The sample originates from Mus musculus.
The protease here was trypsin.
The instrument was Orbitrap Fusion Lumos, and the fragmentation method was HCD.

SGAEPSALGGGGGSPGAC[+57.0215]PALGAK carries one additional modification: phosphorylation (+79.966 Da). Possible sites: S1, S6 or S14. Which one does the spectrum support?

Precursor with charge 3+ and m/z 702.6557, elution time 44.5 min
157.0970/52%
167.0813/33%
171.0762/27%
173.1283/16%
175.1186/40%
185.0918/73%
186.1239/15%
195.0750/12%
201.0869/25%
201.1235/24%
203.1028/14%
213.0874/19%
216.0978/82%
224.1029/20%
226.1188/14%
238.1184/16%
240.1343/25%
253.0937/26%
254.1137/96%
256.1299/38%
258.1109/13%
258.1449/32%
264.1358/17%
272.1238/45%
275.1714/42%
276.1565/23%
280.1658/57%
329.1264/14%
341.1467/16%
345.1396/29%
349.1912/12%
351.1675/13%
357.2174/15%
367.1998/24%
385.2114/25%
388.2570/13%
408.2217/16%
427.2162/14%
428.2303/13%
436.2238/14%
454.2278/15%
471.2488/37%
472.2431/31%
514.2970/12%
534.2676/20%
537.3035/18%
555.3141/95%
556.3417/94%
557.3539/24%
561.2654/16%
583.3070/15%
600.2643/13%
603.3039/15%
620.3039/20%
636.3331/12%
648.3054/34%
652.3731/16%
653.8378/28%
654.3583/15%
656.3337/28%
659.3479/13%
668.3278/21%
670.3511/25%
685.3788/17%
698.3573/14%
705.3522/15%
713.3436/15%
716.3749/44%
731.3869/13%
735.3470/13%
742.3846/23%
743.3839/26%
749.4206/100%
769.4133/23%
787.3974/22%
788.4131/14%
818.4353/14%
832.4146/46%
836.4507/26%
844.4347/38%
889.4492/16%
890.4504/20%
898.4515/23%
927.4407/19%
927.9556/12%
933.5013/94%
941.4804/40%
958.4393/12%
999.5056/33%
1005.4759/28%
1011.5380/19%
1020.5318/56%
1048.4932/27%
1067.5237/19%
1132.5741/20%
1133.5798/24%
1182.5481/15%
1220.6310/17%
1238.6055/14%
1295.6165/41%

It is S14, and not S6, that fits b7+ at 600.2643 and b8+ at 713.3436. The modification must be on S14, not on S1, to fit b3+ at 216.0978, b4+ at 345.1396 and b8+ at 713.3436. The modified site is S14, giving SGAEPSALGGGGGS[+79.9663]PGAC[+57.0215]PALGAK.

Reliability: 99%
Ion assignments: 201.1235: y2-NH3+, 216.0978: b3+, 226.1188: internal PGA, 238.1184: internal PSA-H2O, 256.1299: internal PSA, 258.1449: y3-NH3+, 275.1714: y3+, 329.1264: internal AC[+57.0215]P, 345.1396: b4+, 388.2570: y4+, 471.2488: y10++, 534.2676: y12-H3PO4++, 556.3417: y6+, 600.2643: b7+, 648.3054: y16-H3PO4++, 713.3436: b8+, 716.3749: y7+, 787.3974: y8+, 832.4146: y20-H3PO4++, 844.4347: y9+, 941.4804: y10+, 1067.5237: y12-H3PO4+, 1238.6055: y15-H3PO4+, 1295.6165: y16-H3PO4+